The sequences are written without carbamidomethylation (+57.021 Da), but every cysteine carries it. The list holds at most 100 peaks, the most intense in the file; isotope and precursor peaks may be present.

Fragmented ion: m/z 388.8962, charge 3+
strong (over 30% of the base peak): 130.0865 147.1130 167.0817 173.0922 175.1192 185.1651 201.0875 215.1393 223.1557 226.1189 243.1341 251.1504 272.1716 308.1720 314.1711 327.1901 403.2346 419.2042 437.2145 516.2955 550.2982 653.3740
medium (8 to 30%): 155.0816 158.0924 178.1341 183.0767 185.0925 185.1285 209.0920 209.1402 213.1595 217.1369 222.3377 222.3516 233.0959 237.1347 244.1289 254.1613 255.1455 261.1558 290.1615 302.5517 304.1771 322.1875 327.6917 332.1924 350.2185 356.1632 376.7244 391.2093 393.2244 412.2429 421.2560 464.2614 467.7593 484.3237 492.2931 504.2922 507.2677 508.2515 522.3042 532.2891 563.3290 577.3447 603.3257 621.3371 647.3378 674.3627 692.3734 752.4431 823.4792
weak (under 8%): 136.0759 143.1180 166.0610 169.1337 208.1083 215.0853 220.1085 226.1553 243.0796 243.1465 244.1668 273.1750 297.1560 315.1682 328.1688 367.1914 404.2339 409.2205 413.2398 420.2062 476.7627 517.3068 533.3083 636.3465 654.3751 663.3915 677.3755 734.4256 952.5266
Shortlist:
* VLEAVHIAANK: almost certain, 99%
Molecular formula: C52H89N15O15
Precursor error: +0.4 ppm
Share of listed intensity explained: 36%
Cleavages seen: 9 of 10
Source protein: Serine hydroxymethyltransferase (KK1_036495, A0A151RHY4)
Explained peaks: 130.0865 (y(1)-NH3); 147.1130 (y(1)); 185.1651 (a(2)); 213.1595 (b(2)); 243.1465 (y(2)-H2O); 244.1289 (y(2)-NH3); 261.1558 (y(2)); 308.1720 (int. AVH); 314.1711 (int. LEA); 315.1682 (y(3)-NH3); 322.1875 (int. HIA); 327.1901 (y(6)(2+)); 327.6917 (y(6)(2+) iso1); 332.1924 (y(3)); 350.2185 (int. VHI); 376.7244 (y(7)(2+)); 393.2244 (int. HIAA); 403.2346 (y(4)); 404.2339 (y(4) iso1); 412.2429 (y(8)(2+)); 413.2398 (b(4)); 421.2560 (int. AVHI); 437.2145 (int. EAVH); 467.7593 (y(9)-H2O(2+)); 476.7627 (y(9)(2+)); 533.3083 (y(10)(2+)); 636.3465 (y(6)-NH3); 653.3740 (y(6)); 654.3751 (y(6) iso1); 752.4431 (y(7)); 823.4792 (y(8)); 952.5266 (y(9))

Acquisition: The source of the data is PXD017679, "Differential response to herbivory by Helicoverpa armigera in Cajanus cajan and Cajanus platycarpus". Species: Cajanus cajan. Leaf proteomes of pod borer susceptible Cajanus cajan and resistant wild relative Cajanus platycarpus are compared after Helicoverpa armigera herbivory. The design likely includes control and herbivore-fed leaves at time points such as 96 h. Experimental condition: material: leaf. Digest: trypsin. Spectra were acquired on Q Exactive HF.